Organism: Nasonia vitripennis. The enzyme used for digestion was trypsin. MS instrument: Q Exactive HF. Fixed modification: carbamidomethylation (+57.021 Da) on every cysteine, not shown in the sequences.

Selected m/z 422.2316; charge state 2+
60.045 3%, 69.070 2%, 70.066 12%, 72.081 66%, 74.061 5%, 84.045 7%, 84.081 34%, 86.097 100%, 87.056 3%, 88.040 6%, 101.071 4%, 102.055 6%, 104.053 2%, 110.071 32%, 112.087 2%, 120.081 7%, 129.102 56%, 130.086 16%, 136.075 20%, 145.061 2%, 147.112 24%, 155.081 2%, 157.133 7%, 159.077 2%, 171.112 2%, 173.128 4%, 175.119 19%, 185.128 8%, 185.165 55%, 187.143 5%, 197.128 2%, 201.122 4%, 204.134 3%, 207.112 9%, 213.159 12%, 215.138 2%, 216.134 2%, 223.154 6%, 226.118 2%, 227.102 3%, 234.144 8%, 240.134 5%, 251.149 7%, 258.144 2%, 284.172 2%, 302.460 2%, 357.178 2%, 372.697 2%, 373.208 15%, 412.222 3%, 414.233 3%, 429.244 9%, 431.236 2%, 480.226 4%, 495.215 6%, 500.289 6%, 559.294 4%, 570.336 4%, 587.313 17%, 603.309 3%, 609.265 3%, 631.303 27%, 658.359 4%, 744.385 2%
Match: VLGSNPEK - good
Calculated mass: 842.4498 Da; Error: -1.3 ppm; Matched intensity: 64%; Source protein: CHK kinase-like domain-containing protein (100119601, A0A7M7G5C2); Organism: Nasonia vitripennis; Measured neutral mass: 842.449 Da; Order taken from the database: G3-N5, P6-E7
Fragment annotation:
60.045 3% (imm(S)), 69.070 2% (unknown), 70.066 12% (imm(P)), 72.081 66% (imm(V)), 74.061 5% (unknown), 84.045 7% (imm(E-H2O)), 84.081 34% (imm(K-NH3)), 86.097 100% (imm(L/I)), 87.056 3% (imm(N)), 88.040 6% (unknown), 101.071 4% (unknown), 102.055 6% (imm(E)), 104.053 2% (unknown), 110.071 32% (unknown), 112.087 2% (unknown), 120.081 7% (unknown), 129.102 56% (y1-H2O), 130.086 16% (y1-NH3), 136.075 20% (unknown), 145.061 2% (internal-GS), 147.112 24% (y1), 155.081 2% (unknown), 157.133 7% (unknown), 159.077 2% (unknown), 171.112 2% (internal-LG), 173.128 4% (unknown), 175.119 19% (unknown), 185.128 8% (unknown), 185.165 55% (a2), 187.143 5% (unknown), 197.128 2% (unknown), 201.122 4% (unknown), 204.134 3% (unknown), 207.112 9% (unknown), 213.159 12% (b2), 215.138 2% (unknown), 216.134 2% (unknown), 223.154 6% (unknown), 226.118 2% (unknown), 227.102 3% (internal-PE), 234.144 8% (unknown), 240.134 5% (unknown), 251.149 7% (unknown), 258.144 2% (y2-H2O), 284.172 2% (unknown), 302.460 2% (unknown), 357.178 2% (unknown), 372.697 2% (y7++), 373.208 15% (y3), 412.222 3% (unknown), 414.233 3% (unknown), 429.244 9% (unknown), 431.236 2% (unknown), 480.226 4% (unknown), 495.215 6% (unknown), 500.289 6% (unknown), 559.294 4% (unknown), 570.336 4% (unknown), 587.313 17% (unknown), 603.309 3% (unknown), 609.265 3% (unknown), 631.303 27% (y6), 658.359 4% (unknown), 744.385 2% (y7)